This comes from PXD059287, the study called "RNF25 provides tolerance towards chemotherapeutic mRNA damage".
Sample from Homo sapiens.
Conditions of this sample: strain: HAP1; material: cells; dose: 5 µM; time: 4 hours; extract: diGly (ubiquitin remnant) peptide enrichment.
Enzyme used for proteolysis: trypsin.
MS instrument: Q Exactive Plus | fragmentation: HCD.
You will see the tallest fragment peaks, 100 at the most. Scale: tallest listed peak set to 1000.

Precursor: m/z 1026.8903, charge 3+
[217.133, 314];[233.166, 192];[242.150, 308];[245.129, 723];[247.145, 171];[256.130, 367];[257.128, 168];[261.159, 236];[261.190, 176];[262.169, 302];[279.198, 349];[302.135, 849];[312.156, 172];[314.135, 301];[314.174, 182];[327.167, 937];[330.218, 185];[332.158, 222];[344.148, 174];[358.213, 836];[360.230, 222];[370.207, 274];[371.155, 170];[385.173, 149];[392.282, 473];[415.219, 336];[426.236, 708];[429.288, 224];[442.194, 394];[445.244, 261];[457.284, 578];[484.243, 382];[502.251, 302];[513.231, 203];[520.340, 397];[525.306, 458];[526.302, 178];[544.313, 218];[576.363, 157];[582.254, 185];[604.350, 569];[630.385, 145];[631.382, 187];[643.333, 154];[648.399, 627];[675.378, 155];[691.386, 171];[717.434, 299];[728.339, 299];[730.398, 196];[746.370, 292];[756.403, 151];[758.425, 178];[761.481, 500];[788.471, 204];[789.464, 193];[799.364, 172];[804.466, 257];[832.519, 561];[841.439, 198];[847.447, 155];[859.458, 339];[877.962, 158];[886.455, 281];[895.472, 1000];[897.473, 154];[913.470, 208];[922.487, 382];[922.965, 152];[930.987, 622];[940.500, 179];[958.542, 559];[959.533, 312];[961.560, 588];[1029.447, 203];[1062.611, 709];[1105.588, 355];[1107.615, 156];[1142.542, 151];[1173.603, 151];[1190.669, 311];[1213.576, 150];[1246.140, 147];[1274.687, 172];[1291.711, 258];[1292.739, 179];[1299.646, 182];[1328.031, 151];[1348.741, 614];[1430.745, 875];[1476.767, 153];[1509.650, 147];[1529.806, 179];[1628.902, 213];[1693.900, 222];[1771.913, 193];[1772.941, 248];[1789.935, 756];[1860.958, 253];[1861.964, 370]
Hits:
1. TAELSPFIVFIAPTDQGTQTEALQQLQK[Label:2H(4)] (90%)
Calculated mass: 3077.6223 Da
Precursor error: +8.7 ppm
Explained intensity: 59%
Bonds covered: 19 of 27
Protein match: 55 kDa erythrocyte membrane protein (MPP1, Q00013)
Protein's organism: Homo sapiens
Measured neutral mass: 3077.649 Da
Order not fixed by the main ion series: T1-E3, P6-F7, V9-F10, P13-Q16, Q27-K28
Identified fragments:
internal PF-CO: 217.13
internal FI-CO: 233.17
internal LQ: 242.15
internal PF: 245.13
internal VF: 247.15
internal FI: 261.16
y2-NH3: 262.17
y2: 279.20
b3: 302.14
internal PTD: 314.14
internal AEL: 314.17
internal PFI: 358.21
internal FIV: 360.23
internal LQQ: 370.21
internal APTD: 385.17
y3: 392.28
b4: 415.22
internal PTDQ: 442.19
internal LSPF: 445.24
internal PFIV: 457.28
b5-H2O: 484.24
b5: 502.25
y4: 520.34
internal PFIVF: 604.35
y5: 648.40
internal PFIVFI: 717.43
y13-NH3++: 730.40
b7: 746.37
y6: 761.48
y7: 832.52
b8-H2O: 841.44
b8: 859.46
y16-H2O++: 886.46
y16++: 895.47
y17++: 930.99
y8: 961.56
y9: 1062.61
b10: 1105.59
y10: 1190.67
y11-NH3: 1274.69
y11: 1291.71
y12: 1348.74
y16-H2O: 1771.91
y16: 1789.94
y17: 1860.96
y17 isotope: 1861.96